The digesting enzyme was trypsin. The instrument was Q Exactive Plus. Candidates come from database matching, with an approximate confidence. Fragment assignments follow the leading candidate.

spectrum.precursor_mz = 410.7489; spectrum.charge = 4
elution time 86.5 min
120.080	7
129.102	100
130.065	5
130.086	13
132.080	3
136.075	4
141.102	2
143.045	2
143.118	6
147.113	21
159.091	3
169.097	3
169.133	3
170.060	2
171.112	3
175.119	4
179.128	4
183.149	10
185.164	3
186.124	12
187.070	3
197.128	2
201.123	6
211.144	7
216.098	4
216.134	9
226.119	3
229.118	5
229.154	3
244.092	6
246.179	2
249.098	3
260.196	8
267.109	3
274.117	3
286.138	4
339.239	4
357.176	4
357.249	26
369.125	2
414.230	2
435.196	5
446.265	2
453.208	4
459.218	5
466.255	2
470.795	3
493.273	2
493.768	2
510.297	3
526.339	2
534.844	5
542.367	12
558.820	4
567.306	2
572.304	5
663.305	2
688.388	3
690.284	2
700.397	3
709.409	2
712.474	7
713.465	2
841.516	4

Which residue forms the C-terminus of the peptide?
Lysine, i.e. K.

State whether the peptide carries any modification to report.
None.

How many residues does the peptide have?
Number of residues: 15.

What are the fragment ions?
147.113 y(1)+ +K, 260.196 y(2)+ +L, 357.249 y(3)+ +P, 179.128 y(3)++, 542.367 y(5)+ +GK, 712.474 y(7)+ +GL, 841.516 y(8)+ +E, 470.795 y(9)++ +V, 534.844 y(10)++ +K, 216.134 b(2)+ +SK, 459.218 b(4)+ +NE, 572.304 b(5)+ +L, 700.397 b(6)+ +K, 493.273 b(9)++ +VEG, 129.102 y(1)-H2O+, 130.086 y(1)-NH3+, 339.239 y(3)-H2O+, 286.138 internal VEG, 357.176 internal NEL

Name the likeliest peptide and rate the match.
SKNELKVEGLGKPLK
Match confidence: 99%

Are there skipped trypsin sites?
Number missed: 2, directly after K2 and K6.

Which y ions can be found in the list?
y1, y2, y3, y5, y7, y8, y9 and y10.

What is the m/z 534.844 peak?
That peak, m/z 534.844, is y(10)++: the last 10 residues (KVEGLGKPLK), charge 2+.